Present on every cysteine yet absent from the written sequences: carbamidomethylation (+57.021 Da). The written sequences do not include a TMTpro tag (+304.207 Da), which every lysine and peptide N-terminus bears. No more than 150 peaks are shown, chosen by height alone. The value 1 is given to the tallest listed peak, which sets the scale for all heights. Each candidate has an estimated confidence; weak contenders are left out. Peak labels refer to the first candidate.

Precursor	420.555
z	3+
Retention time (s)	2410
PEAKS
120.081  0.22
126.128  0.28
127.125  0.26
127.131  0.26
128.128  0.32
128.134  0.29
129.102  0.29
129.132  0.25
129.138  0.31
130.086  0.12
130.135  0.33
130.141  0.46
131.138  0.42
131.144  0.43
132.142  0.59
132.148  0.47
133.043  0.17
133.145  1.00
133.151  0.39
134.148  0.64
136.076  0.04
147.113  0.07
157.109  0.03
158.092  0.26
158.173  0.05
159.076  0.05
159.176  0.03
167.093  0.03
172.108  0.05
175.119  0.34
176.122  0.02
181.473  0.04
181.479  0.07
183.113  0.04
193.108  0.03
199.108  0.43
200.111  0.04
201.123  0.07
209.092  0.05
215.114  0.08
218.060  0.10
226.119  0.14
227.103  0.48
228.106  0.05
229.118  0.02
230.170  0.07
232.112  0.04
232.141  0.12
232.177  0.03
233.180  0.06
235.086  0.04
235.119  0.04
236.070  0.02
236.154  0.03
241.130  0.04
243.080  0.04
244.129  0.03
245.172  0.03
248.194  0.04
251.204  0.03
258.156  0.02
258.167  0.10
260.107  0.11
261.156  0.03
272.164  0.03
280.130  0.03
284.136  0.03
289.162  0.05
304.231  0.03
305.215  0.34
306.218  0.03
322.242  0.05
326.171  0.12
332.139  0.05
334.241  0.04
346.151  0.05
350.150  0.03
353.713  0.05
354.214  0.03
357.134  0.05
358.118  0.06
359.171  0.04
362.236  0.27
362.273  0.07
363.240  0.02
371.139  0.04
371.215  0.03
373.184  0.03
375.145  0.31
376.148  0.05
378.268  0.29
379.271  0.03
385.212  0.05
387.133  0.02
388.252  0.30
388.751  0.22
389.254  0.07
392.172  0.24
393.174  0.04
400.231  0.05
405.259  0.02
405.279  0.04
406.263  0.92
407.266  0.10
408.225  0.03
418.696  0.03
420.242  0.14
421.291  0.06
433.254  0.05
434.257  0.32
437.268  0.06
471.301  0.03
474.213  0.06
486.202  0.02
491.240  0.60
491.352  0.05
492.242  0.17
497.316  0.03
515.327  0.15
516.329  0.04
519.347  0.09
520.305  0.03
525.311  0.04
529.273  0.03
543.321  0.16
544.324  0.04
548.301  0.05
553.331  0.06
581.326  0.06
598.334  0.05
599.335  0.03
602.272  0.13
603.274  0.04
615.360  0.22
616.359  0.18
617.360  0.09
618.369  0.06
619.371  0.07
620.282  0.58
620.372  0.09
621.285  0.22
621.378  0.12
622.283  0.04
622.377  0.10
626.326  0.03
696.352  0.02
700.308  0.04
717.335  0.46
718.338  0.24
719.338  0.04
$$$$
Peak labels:
- tag reporter, 126.128
- tag reporter, 127.125
- tag reporter, 127.131
- tag reporter, 128.128
- tag reporter, 128.134
- tag reporter, 129.132
- tag reporter, 129.138
- tag reporter, 130.135
- tag reporter, 130.141
- tag reporter, 131.138
- tag reporter, 131.144
- tag reporter, 132.142
- tag reporter, 132.148
- immonium C(cam), 133.043
- tag reporter, 133.145
- tag reporter, 133.151
- tag reporter, 134.148
- y1-H2O, 157.109
- y1-NH3, 158.092
- y1, 175.119
- y1 isotope, 176.122
- internal PE-CO, 199.108
- internal PE-CO isotope, 200.111
- internal EV-CO, 201.123
- internal PE-H2O, 209.092
- y2-NH3, 215.114
- internal CG, 218.060
- internal PE, 227.103
- internal PE isotope, 228.106
- internal EV, 229.118
- internal VC-CO, 232.112
- y2, 232.141
- internal HP, 235.119
- internal VC, 260.107
- b2++, 272.164
- whole tag, 305.215
- whole tag isotope, 306.218
- internal PEV, 326.171
- y6++, 359.171
- y3-NH3, 375.145
- y3-NH3 isotope, 376.148
- a1, 378.268
- a1 isotope, 379.271
- b4++, 385.212
- y3, 392.172
- y3 isotope, 393.174
- b1, 406.263
- b1 isotope, 407.266
- y7-H2O++, 418.696
- y4-NH3, 474.213
- internal PEVC, 486.202
- y4, 491.240
- y4 isotope, 492.242
- a2, 515.327
- a2 isotope, 516.329
- b2-H2O, 525.311
- b2, 543.321
- b2 isotope, 544.324
- y5-H2O, 602.272
- y5-H2O isotope, 603.274
- y5, 620.282
- y5 isotope, 621.285
- y5 2nd isotope, 622.283
- y6-NH3, 700.308
- y6, 717.335
- y6 isotope, 718.338
- y6 2nd isotope, 719.338
Candidate: THPEVCGR
Confidence: 99%
Calculated mass: 1258.6413 Da | Explained intensity: 72% | Bonds covered: 7 of 7 | Residues whose order the peaks leave open: none

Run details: Species listed for the study: Homo sapiens and Mus musculus. Conditions of this sample: run type: fraction series; material: hippocampus; tmt channels: wild type and Crbn knockout mice (4 each); fraction: 14. Digestion was done with trypsin. The spectra come from Orbitrap Eclipse, and fragmentation was by HCD.